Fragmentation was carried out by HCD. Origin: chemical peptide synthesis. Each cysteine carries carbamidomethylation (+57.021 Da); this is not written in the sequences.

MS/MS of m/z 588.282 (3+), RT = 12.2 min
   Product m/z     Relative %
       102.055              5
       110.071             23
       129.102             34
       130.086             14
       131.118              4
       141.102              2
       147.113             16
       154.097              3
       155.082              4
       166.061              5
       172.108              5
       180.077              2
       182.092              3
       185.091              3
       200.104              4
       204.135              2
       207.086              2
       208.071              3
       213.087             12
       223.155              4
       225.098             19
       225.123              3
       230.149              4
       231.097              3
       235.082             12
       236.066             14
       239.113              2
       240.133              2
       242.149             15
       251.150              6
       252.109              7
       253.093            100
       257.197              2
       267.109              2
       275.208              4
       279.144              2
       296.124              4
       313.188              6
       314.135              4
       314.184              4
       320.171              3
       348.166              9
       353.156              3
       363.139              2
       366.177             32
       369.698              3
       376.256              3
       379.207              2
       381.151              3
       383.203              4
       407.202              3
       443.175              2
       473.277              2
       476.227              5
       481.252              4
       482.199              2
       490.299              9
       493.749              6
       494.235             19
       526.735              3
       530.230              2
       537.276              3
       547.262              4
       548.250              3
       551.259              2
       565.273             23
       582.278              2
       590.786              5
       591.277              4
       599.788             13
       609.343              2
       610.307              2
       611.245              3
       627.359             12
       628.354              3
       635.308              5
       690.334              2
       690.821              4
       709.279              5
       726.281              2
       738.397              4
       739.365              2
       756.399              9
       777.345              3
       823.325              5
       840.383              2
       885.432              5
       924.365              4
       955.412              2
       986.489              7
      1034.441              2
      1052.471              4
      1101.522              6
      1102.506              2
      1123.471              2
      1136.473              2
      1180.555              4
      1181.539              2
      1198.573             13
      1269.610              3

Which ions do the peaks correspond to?
147.113 (y1 +K) | 275.208 (y2 +K) | 376.256 (y3 +T) | 490.299 (y4 +N) | 627.359 (y5 +H) | 314.184 (y5(2+)) | 756.399 (y6 +E) | 986.489 (y8 +TE) | 493.749 (y8(2+)) | 1101.522 (y9 +D) | 551.259 (y9(2+)) | 1198.573 (y10 +P) | 599.788 (y10(2+)) | 1269.610 (y11 +A) | 635.308 (y11(2+)) | 253.093 (b2 +DH) | 366.177 (b3 +L) | 494.235 (b4 +Q) | 565.273 (b5 +A) | 777.345 (b7 +PD) | 129.102 (y1-18) | 130.086 (y1-17) | 257.197 (y2-18) | 473.277 (y4-17) | 609.343 (y5-18) | 738.397 (y6-18) | 369.698 (y6-18(2+)) | 1180.555 (y10-18) | 1181.539 (y10-17) | 590.786 (y10-18(2+)) | 591.277 (y10-17(2+)) | 690.334 (y12-18(2+)) | 690.821 (y12-17(2+)) | 235.082 (b2-18) | 348.166 (b3-18) | 476.227 (b4-18) | 547.262 (b5-18) | 548.250 (b5-17) | 225.098 (a2) | 537.276 (a5) | 582.278 (p-18(3+)) | 172.108 (QA-28 internal) | 185.091 (PD-28 internal) | 200.104 (QA internal) | 213.087 (PD internal) | 223.155 (HL-28 internal) | 230.149 (TK internal) | 231.097 (TE internal) | 239.113 (EH-28 internal) | 242.149 (LQ internal) | 251.150 (HL internal) | 252.109 (HN internal) | 267.109 (EH internal) | 296.124 (PDT-18 internal) | 313.188 (LQA internal) | 314.135 (PDT internal) | 353.156 (HNT internal) | 363.139 (EHN-18 internal) | 379.207 (HLQ internal) | 381.151 (EHN internal) | 443.175 (PDTE internal) | 481.252 (HNTK internal) | 482.199 (EHNT internal) | 709.279 (PDTEEH internal) | 102.055 (imm. E) | 110.071 (imm. H)

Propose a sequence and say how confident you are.
  DHLQAPDTEEHNTKK (0.99)

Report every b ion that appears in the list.
b2, b3, b4, b5 and b7.

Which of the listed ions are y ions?
y1, y2, y3, y4, y5, y6, y8, y9, y10 and y11.

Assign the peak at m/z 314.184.
For m/z 314.184, the assignment is y5(2+): the last 5 residues (HNTKK), charge 2+.